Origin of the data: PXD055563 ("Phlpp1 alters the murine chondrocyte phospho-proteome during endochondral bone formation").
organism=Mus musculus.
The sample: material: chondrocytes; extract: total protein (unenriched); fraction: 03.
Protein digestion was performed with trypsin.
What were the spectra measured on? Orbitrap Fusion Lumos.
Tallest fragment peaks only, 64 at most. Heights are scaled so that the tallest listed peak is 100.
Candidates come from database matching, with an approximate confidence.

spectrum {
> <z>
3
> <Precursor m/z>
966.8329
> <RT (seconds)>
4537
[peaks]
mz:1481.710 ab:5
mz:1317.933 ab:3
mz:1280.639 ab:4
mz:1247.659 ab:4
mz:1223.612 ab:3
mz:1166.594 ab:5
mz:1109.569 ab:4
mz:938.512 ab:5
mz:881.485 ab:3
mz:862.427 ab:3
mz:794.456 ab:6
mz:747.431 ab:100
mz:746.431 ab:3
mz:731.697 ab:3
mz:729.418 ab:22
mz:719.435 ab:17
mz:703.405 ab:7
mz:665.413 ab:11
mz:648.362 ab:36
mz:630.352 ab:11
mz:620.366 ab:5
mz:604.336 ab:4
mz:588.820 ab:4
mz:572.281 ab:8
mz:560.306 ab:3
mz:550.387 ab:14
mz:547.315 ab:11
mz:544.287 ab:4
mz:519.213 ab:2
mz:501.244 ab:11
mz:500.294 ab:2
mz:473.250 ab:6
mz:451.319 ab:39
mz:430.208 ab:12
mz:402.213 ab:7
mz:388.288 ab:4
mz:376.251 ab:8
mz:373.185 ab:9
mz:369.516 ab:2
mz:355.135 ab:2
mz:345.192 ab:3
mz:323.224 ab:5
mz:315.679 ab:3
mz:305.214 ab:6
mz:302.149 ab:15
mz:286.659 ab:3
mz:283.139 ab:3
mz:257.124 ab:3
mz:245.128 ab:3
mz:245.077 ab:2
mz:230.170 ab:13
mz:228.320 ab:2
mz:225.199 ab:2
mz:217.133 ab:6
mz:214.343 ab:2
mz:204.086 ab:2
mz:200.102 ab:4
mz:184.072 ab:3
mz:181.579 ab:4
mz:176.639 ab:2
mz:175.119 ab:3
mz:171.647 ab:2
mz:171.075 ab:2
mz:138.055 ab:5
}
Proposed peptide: (tmtpro)-AGNTVPFGAGAAVGGSGGGGGGGSEDVK(tmtpro) - 99%
Chemical formula: C110[13C]14H198N32[15N]4O43 | Theoretical neutral mass: 2897.4765 Da | Intensity explained: 75% | Bond coverage: 16 of 27 | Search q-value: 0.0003 | Protein's organism: Mus musculus | Precursor neutral mass: 2897.477 Da | Order taken from the database: G2-N3, P6-A11, A12-V13, G14-S16
Peak annotations: 200.10 int(AGA) | 217.13 int(PF-CO) | 245.08 int(ED) | 245.13 int(PF) | 257.12 int(GAGA) | 302.15 int(PFG) | 305.21 tag ion | 373.19 int(PFGA) | 376.25 b1 | 430.21 int(PFGAG) | 451.32 y1 | 501.24 int(PFGAGA) | 547.32 b3 | 550.39 y2 | 620.37 a4 | 630.35 b4-H2O | 648.36 b4 | 665.41 y3 | 719.44 a5 | 729.42 b5-H2O | 747.43 b5 | 794.46 y4 | 881.49 y5 | 938.51 y6 | 1109.57 y9 | 1166.59 y10 | 1223.61 y11 | 1247.66 b11 | 1280.64 y12 | 1481.71 y15